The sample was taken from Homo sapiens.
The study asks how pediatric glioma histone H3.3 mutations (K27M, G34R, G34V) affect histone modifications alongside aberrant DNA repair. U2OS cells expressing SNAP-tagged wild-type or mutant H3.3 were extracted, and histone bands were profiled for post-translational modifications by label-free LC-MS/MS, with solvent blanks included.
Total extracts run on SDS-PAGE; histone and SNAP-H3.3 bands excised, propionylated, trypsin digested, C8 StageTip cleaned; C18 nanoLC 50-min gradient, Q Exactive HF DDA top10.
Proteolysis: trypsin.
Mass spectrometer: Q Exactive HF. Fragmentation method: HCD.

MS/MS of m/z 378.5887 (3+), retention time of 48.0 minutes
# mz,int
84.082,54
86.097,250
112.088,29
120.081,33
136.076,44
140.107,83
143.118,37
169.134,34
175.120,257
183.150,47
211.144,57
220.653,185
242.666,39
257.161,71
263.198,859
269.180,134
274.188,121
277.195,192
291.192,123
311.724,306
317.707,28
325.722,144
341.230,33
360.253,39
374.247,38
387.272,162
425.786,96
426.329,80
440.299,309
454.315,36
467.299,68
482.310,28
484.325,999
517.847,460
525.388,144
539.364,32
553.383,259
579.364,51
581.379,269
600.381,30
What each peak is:
y1 +R 175.120
y2 +V 274.188
y3 +I 387.272
y4 +P 484.325
y4++ 242.666
y5 +P 581.379
y5++ 291.192
y7++ +RL 425.786
y8++ +K[Propionyl] 517.847
b3 +VK[Propionyl]R 440.299
b3++ 220.653
b4 +L 553.383
b4++ 277.195
b5++ +P 325.722
b6++ +P 374.247
y2-NH3 257.161
y4-NH3 467.299
a4 525.388
int(LP-CO) 183.150
int(LP) 211.144
int(K[Propionyl]R) 341.230
int(K[Propionyl]RL) 454.315
imm. L/I 86.097
imm. R-NH3 112.088
Plausible peptides:
1) VK[Propionyl]RLPPIVR (0.90)
Modified residues: propionylation on K2
Molecular formula: C53H96N16O11
Monoisotopic mass: 1132.7444 Da
Error: -0.2 ppm
Share of listed intensity explained: 70%
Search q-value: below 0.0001
Protein: Spermine synthase (SMS, P52788)
Species: Homo sapiens
Precursor neutral mass: 1132.744 Da
Order taken from the database: none